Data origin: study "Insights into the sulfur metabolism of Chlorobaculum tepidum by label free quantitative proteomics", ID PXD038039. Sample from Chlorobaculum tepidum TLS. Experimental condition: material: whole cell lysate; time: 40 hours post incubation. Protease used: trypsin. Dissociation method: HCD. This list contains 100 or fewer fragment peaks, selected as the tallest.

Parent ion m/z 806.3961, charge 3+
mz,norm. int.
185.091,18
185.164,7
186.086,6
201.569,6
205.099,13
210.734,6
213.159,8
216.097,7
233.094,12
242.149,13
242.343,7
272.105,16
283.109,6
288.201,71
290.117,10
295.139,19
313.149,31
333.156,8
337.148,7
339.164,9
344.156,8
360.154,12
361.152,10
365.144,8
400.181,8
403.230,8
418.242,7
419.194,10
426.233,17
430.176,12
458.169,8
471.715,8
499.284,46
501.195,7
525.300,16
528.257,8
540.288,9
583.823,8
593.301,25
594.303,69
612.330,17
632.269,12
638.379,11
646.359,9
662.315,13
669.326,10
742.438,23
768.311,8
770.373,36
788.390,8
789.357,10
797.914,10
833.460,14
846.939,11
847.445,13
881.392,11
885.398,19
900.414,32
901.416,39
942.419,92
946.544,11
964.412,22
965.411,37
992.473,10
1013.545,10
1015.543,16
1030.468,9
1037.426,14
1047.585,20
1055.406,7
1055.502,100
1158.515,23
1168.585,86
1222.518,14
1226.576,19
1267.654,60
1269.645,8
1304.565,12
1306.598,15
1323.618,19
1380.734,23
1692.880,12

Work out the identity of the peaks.
288.20 → y2
403.23 → y3
540.29 → y4
669.33 → y5
770.37 → y6
885.40 → y7
942.42 → y8
471.72 → y8^2+
1055.50 → y9
528.26 → y9^2+
1168.59 → y10
1267.65 → y11
1380.73 → y12
1692.88 → y15
846.94 → y15^2+
233.09 → b2
290.12 → b3
361.15 → b4
1037.43 → b10
272.11 → b3-18
458.17 → b5-17
205.10 → a2
333.16 → a4
185.09 → SP internal
185.16 → IV-28 internal
186.09 → AN internal
213.16 → IV internal
216.10 → SQ internal
242.15 → QI internal
295.14 → PSQ-18 internal
313.15 → PSQ internal
344.16 → TGAN internal
365.14 → NYS internal
400.18 → SPSQ internal
426.23 → PSQI internal
525.30 → PSQIV internal
638.38 → PSQIVI internal
847.45 → y15^2+ isotope

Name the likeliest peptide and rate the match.
MTGANYSPSQIVIIGDTEHDIR
Chance of being right: 99%

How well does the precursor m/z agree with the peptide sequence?
Using the theoretical m/z of 806.3970, one obtains an error of -1.2 ppm.